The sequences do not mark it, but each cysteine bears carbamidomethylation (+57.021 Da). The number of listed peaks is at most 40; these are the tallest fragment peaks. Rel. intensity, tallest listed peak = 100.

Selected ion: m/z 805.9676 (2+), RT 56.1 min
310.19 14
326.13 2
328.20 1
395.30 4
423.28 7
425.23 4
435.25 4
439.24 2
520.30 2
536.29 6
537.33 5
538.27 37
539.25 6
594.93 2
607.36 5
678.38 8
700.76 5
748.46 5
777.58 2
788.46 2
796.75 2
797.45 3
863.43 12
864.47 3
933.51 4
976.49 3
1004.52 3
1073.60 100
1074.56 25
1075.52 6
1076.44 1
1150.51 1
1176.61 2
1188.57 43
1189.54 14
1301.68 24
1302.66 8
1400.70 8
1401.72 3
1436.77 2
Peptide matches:
* PLVIDPLGQAATFLR [99%]
Formula: C75H123N19O20
Monoisotopic mass: 1609.9192 Da
Precursor error: +0.9 ppm
Share of listed intensity explained: 89%
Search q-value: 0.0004
Observed mass: 1609.921 Da
Residues the ladder does not order: P1-L2, G8-Q9, F13-L14
Identified fragments:
310.19 14 b3
326.13 2 ?
328.20 1 ?
395.30 4 a4
423.28 7 b4
425.23 4 ?
435.25 4 y3
439.24 2 ?
520.30 2 b5-H2O
536.29 6 y4
537.33 5 ?
538.27 37 b5
539.25 6 b5 iso1
594.93 2 y11^2+
607.36 5 ?
678.38 8 y6
700.76 5 ?
748.46 5 b7
777.58 2 ?
788.46 2 ?
796.75 2 ?
797.45 3 ?
863.43 12 y8
864.47 3 y8 iso1
933.51 4 b9
976.49 3 y9
1004.52 3 b10
1073.60 100 y10
1074.56 25 y10 iso1
1075.52 6 ?
1076.44 1 ?
1150.51 1 ?
1176.61 2 b12
1188.57 43 y11
1189.54 14 y11 iso1
1301.68 24 y12
1302.66 8 y12 iso1
1400.70 8 y13
1401.72 3 y13 iso1
1436.77 2 b14

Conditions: The sample: run type: standard; material: synthetic tryptic peptide pool. How were the spectra acquired? On Orbitrap Fusion ETD, using CID. Expect fragment mass errors of up to 0.5 m/z. Source: synthetic peptides.